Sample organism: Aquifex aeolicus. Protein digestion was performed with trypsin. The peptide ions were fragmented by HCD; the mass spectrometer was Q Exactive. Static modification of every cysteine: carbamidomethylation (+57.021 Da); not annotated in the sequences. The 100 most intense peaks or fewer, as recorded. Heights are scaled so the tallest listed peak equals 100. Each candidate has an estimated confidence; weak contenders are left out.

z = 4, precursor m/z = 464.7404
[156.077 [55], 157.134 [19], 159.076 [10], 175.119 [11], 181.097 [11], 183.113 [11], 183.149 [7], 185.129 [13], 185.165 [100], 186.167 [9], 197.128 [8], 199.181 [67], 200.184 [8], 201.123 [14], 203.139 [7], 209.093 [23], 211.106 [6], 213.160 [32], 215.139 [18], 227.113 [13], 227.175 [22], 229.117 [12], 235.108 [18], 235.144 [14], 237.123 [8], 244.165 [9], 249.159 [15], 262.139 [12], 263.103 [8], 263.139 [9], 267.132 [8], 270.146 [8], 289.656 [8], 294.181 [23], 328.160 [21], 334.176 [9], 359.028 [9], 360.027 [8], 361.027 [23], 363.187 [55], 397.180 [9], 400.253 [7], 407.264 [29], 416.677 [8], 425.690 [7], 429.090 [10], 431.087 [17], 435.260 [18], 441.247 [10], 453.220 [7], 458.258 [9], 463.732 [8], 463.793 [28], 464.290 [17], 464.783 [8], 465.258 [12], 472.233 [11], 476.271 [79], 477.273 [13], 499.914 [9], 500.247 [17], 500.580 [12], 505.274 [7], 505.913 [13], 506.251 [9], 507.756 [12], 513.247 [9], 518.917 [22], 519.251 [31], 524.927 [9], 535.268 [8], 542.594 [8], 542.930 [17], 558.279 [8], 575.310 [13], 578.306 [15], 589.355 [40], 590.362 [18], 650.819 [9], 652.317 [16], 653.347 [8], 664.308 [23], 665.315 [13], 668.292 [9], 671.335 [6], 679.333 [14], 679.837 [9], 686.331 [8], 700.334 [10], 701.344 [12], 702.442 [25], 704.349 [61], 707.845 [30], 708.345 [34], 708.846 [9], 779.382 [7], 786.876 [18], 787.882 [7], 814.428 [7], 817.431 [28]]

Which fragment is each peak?
156.077 is y1, 227.113 is y2, 328.160 is y3, 441.247 is y4, 578.306 is y5, 289.656 is y5 2+, 507.756 is y9 2+, 558.279 is y10 2+, 650.819 is y12 2+, 679.333 is y13 2+, 453.220 is y13 3+, 707.845 is y14 2+, 472.233 is y14 3+, 505.913 is y15 3+, 786.876 is y16 2+, 524.927 is y16 3+, 213.160 is b2, 708.345 is b15 2+, 185.165 is a2, 186.167 is a2 isotope, 506.251 is y15 3+ isotope, 679.837 is y13 2+ isotope, 708.846 is b15 2+ isotope

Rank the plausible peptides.
VIAGTGGNATHEAVHLTAH (confidence 0.99)